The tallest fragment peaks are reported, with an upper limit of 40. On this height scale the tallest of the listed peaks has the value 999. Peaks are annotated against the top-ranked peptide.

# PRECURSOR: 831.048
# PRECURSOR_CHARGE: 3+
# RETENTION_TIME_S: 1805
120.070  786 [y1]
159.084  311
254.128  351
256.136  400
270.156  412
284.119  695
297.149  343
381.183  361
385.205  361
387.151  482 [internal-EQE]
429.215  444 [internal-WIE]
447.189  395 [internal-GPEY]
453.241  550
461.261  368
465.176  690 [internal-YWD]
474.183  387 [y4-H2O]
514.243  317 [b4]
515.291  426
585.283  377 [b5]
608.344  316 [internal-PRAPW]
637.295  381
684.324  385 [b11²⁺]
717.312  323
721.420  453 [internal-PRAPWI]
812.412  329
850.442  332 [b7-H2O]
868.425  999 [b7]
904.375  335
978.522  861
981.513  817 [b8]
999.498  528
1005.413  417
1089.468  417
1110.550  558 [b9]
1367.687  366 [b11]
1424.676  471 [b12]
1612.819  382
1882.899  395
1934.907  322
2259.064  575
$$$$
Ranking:
  MEPRAPWIEQEGPEYWDQET, high
Modifications: none
Calculated mass: 2490.0798 Da
Intensity explained: 47%
Backbone bonds with an ion: 8 of 19
From protein: HLA class I histocompatibility antigen, A alpha chain (HLA-A, P04439)
Position in protein: 69-88
Organism: Homo sapiens
Measured neutral mass: 2490.122 Da
Stretches of unproven order: M1-R4, P6-W7, Q10-E11, P13-E19

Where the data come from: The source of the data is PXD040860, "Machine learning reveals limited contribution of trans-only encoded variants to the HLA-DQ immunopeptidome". Source species: Homo sapiens. Conditions of this sample: run type: fraction series; strain: IHW09023; material: HLA-homozygous B lymphoblastoid cells; medium: RPMI with 15% fetal bovine serum and sodium pyruvate; extract: HLA-DQ-bound peptides (SPVL3 antibody affinity eluate); fraction: RP-HPLC fraction 23. No enzymatic digestion preceded the measurement of these peptides. Run on TripleTOF 5600.